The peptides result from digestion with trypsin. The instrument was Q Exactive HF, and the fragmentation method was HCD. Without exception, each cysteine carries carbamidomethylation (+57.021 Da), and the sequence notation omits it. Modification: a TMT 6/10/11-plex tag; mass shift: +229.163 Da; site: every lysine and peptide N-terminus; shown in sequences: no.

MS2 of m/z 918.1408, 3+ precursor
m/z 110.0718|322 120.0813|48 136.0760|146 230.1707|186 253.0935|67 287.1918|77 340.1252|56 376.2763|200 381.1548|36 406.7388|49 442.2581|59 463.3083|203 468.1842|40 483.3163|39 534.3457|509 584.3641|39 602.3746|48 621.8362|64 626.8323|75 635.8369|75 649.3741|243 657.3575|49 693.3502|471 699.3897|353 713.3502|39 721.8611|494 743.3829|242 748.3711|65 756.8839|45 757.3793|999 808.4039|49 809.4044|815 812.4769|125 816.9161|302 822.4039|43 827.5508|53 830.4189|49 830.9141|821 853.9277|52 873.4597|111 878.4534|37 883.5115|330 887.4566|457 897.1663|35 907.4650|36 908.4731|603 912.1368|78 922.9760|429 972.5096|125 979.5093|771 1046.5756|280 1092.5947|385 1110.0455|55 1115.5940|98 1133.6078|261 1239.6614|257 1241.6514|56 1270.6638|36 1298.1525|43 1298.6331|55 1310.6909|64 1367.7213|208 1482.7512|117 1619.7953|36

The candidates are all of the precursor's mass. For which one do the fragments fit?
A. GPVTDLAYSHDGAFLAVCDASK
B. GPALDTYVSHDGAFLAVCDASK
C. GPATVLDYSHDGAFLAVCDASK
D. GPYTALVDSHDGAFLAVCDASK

Best fit: A
b and y ions matched in the spectrum: 32 for A, 27 for B, 28 for C and 27 for D.

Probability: 99%
Fragment matches:
immonium H 110.0718
immonium F 120.0813
immonium Y 136.0760
tag ion 230.1707
int HD 253.0935
b1 287.1918
int SHD 340.1252
y1 376.2763
int HDGA 381.1548
y2 463.3083
b3 483.3163
y3 534.3457
b4 584.3641
b10-H2O 2+ 626.8323
b10 2+ 635.8369
y4 649.3741
b11 2+ 693.3502
b5 699.3897
b12 2+ 721.8611
b13-H2O 2+ 748.3711
b13 2+ 757.3793
y5 809.4044
b6 812.4769
b14 2+ 830.9141
y14 2+ 853.9277
b15-H2O 2+ 878.4534
b7 883.5115
b15 2+ 887.4566
y6 908.4731
precursor-H2O 3+ 912.1368
b16 2+ 922.9760
b17 2+ 972.5096
y7 979.5093
b8 1046.5756
y8 1092.5947
b19 2+ 1110.0455
b9-H2O 1115.5940
b9 1133.6078
y9 1239.6614
b10 1270.6638
y10 1310.6909
y11 1367.7213
y12 1482.7512
y13 1619.7953